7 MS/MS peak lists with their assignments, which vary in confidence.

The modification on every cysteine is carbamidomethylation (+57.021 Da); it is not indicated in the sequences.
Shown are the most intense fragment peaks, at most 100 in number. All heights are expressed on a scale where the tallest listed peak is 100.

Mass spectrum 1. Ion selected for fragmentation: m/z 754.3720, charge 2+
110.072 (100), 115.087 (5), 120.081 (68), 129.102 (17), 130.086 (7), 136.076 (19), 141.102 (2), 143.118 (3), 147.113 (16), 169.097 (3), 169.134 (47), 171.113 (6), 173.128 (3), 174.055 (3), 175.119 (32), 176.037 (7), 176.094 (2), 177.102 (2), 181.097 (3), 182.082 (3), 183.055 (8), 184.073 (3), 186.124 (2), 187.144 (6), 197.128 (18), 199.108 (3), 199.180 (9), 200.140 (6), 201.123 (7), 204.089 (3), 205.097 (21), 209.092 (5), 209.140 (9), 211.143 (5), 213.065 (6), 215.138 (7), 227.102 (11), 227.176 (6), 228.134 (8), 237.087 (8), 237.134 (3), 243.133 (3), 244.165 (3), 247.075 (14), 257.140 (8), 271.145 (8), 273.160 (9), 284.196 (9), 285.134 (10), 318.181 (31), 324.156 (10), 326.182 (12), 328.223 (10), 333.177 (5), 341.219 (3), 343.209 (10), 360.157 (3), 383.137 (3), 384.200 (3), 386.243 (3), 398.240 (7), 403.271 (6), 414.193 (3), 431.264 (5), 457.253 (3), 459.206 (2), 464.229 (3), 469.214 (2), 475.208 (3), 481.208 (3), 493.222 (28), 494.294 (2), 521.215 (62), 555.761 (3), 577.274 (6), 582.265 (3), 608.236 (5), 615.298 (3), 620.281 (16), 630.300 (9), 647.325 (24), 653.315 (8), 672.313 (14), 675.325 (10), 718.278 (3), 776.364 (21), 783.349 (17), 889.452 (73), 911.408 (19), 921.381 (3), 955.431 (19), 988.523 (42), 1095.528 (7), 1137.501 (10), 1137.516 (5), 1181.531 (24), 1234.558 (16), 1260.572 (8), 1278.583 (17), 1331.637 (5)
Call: not identified
Observed mass: 1506.729 Da

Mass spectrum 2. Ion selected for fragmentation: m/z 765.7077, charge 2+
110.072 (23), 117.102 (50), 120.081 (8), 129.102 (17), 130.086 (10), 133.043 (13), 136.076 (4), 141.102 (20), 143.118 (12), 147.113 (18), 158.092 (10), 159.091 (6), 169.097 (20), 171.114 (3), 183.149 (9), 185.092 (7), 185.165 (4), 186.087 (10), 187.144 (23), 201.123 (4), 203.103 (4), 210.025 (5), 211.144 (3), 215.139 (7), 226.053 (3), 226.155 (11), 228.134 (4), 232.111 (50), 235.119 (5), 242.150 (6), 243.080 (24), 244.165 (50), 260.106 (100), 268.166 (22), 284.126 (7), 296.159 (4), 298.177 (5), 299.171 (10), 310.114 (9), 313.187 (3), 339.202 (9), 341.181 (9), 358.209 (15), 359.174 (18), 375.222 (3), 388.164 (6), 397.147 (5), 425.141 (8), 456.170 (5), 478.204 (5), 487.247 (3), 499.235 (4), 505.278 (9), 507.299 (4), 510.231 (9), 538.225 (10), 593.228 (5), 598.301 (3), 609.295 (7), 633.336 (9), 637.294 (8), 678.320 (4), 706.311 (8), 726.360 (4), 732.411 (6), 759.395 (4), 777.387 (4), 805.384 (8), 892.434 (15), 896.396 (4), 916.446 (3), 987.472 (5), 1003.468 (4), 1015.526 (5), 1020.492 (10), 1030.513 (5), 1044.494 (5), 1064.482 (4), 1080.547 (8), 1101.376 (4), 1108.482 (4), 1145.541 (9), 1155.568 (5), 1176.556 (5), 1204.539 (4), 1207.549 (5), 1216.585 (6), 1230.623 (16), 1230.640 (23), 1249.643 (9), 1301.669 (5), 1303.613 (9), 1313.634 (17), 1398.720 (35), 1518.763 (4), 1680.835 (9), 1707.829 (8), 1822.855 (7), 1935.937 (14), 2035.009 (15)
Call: no confident match
Observed mass: 1529.401 Da

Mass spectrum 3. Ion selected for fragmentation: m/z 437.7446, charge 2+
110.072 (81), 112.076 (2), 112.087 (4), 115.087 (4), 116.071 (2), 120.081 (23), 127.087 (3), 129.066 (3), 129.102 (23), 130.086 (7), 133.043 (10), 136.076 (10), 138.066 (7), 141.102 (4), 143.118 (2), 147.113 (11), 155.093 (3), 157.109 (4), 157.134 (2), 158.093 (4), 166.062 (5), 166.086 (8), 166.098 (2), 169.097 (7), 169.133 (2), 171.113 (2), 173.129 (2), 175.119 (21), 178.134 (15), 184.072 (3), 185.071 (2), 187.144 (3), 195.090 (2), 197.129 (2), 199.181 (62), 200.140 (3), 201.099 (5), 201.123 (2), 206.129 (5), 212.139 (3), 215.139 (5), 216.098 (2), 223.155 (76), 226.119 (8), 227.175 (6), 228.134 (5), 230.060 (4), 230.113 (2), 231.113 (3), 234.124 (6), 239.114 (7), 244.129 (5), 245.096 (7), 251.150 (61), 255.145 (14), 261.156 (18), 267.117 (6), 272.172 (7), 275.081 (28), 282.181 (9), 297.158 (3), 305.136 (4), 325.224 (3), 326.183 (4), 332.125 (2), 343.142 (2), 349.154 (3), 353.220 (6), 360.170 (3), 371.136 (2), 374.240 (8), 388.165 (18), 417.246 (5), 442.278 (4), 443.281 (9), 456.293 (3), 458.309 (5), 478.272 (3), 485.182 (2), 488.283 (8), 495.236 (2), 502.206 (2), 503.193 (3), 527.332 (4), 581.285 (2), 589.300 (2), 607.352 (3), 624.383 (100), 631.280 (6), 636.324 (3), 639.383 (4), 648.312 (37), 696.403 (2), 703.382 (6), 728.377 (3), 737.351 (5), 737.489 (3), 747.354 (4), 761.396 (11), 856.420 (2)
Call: LICNLNK [95%]
Elemental formula: C37H67N11O11S | Share of listed intensity explained: 22% | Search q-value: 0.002 | Observed mass: 873.475 Da
Marked peaks: y1-H2O at 129.102; y1-NH3 at 130.086; Imm-C(cam) at 133.043; y1 at 147.113; a2 at 199.181; b2 at 227.175; y2-NH3 at 244.129; y2 at 261.156; y3 at 374.240; y4 at 488.283; y5 at 648.312; b6 at 728.377; y6 at 761.396

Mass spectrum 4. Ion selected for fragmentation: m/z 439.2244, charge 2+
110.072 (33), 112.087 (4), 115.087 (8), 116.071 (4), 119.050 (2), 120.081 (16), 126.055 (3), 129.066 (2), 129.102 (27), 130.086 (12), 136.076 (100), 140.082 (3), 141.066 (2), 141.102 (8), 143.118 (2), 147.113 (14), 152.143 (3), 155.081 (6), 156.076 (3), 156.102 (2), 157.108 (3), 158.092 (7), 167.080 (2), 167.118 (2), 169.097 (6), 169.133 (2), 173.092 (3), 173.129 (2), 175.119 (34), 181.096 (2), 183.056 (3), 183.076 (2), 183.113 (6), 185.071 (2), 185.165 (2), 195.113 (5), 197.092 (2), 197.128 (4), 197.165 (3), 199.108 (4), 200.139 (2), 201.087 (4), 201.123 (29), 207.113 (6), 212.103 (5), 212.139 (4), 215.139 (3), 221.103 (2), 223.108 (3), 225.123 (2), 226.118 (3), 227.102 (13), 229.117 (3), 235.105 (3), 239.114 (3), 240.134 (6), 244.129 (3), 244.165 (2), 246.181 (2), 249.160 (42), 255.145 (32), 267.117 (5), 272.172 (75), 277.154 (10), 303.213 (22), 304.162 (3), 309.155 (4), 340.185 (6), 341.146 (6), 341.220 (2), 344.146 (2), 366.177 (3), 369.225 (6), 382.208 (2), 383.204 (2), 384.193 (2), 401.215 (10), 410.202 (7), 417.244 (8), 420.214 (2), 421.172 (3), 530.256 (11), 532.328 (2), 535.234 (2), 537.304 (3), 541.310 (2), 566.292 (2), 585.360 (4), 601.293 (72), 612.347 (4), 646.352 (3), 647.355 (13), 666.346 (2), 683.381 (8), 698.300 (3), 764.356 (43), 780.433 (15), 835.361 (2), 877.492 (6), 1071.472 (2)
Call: IYAEEPR [95%]
Elemental formula: C39H60N10O13 | Share of listed intensity explained: 53% | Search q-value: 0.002 | Observed mass: 876.434 Da
Marked peaks: Imm-R-NH3 at 112.087; Imm-Y at 136.076; y1-H2O at 157.108; y1-NH3 at 158.092; AE-CO internal at 173.092; y1 at 175.119; AE-H2O internal at 183.076; EP-CO internal at 199.108; AE internal at 201.087; YA-CO internal at 207.113; EP internal at 227.102; YA internal at 235.105; a2 at 249.160; y2-NH3 at 255.145; y2 at 272.172; b2 at 277.154; y3-H2O at 383.204; y3 at 401.215; y4 at 530.256; y5 at 601.293; y6 at 764.356

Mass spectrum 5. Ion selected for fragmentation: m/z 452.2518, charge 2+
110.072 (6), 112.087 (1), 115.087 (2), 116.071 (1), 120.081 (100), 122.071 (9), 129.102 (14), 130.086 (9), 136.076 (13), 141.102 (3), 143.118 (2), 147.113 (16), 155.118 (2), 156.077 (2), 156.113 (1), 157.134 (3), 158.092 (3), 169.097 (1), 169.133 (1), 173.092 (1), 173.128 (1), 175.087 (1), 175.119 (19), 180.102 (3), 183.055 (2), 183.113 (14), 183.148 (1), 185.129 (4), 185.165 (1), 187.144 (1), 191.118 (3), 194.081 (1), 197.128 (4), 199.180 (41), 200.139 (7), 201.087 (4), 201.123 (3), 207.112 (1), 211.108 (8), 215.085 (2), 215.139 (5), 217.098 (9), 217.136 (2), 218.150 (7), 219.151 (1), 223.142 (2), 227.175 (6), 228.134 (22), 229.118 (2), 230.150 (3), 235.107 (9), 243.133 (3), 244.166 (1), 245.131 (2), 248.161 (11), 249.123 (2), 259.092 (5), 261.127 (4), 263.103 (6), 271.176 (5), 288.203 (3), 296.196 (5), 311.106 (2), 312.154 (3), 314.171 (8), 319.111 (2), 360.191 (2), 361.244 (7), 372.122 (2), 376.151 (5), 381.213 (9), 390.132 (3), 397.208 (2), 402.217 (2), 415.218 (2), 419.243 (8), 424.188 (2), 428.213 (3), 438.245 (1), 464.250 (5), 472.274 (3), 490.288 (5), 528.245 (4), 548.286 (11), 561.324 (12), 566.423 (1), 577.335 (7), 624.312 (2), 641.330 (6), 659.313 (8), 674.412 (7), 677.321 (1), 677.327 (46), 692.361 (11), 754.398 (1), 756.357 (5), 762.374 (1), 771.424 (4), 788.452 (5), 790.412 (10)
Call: LIEEMLR [50%] or ILEEMLR [50%]
I/L variants: identical fragment masses.
Observed mass: 902.489 Da
Marked peaks for the leading candidate: Imm-R-NH3 at 112.087; y1-NH3 at 158.092; y1 at 175.119; a2 at 199.180; b2 at 227.175; y2-NH3 at 271.176; y2 at 288.203; EEM-H2O internal at 372.122; EEM internal at 390.132; y3-NH3 at 402.217; y3 at 419.243; y4 at 548.286; y5-H2O at 659.313; y5 at 677.327; y6 at 790.412

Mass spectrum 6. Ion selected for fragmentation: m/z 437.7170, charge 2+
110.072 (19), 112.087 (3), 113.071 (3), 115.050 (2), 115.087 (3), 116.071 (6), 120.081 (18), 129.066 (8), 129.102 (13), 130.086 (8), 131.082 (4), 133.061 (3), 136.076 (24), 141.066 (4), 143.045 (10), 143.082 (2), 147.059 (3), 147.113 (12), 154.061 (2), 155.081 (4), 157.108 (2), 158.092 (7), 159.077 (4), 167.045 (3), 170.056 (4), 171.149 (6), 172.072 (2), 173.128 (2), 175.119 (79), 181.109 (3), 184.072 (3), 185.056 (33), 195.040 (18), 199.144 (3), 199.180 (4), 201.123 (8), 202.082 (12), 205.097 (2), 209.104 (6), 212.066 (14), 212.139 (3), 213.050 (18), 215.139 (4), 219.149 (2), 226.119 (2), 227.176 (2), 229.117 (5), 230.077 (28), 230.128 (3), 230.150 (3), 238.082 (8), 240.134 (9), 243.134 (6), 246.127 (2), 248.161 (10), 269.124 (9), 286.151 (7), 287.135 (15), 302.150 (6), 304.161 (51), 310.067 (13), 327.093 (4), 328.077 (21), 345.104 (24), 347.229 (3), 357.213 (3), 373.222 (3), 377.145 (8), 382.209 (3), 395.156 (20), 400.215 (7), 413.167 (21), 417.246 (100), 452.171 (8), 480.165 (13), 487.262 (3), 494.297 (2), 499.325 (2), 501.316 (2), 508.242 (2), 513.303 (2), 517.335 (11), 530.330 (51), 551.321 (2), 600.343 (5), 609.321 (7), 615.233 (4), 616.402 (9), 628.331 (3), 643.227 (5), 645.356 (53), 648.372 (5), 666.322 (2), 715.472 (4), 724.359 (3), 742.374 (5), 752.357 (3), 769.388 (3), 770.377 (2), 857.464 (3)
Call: DNDLIER [90%]
Elemental formula: C35H59N11O15 | Share of listed intensity explained: 53% | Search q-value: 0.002 | Observed mass: 873.419 Da
Marked peaks: Imm-R-NH3 at 112.087; y1-H2O at 157.108; y1-NH3 at 158.092; y1 at 175.119; LI-CO internal at 199.180; DL-CO internal at 201.123; a2 at 202.082; b2-H2O at 212.066; b2-NH3 at 213.050; IE-CO internal at 215.139; LI internal at 227.176; DL internal at 229.117; b2 at 230.077; IE internal at 243.134; y2-H2O at 286.151; y2-NH3 at 287.135; y2 at 304.161; b3-H2O at 327.093; b3-NH3 at 328.077; b3 at 345.104; y3-NH3 at 400.215; y3 at 417.246; y4-NH3 at 513.303; y4 at 530.330; y5-NH3 at 628.331; y5 at 645.356; y6-NH3 at 742.374

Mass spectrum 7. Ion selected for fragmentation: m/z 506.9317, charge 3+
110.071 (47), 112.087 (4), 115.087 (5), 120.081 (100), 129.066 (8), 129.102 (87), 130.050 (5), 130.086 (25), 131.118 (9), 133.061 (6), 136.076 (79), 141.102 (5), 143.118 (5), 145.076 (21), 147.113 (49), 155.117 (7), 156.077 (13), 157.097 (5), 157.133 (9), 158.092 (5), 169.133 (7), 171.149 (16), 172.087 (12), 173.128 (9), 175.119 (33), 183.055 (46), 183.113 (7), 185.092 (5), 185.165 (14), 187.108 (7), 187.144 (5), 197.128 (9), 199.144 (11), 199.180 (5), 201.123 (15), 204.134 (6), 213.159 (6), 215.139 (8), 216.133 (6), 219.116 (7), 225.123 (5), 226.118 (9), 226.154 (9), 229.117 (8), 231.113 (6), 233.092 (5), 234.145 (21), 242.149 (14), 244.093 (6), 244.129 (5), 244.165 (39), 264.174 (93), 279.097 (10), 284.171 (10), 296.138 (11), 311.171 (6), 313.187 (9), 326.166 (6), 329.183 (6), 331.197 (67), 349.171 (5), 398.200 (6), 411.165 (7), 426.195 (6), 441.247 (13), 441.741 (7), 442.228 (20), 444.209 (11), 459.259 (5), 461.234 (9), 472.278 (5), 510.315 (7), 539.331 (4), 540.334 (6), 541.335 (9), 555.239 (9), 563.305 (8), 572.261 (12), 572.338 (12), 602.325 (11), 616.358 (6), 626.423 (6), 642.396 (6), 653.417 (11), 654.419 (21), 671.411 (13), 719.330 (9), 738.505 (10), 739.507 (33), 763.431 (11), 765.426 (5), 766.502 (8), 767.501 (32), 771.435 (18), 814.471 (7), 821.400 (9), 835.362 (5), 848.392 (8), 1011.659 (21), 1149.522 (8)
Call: unidentified
Observed mass: 1517.773 Da

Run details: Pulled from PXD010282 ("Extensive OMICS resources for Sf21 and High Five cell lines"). Species listed for the study: Spodoptera frugiperda and Trichoplusia ni. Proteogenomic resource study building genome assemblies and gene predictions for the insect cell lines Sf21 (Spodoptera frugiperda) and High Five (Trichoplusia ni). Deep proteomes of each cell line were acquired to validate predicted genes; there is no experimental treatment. Protease for the digest: trypsin. Peaks come from MaxQuant's processed lists, in which most multiply charged fragments are given as 1+.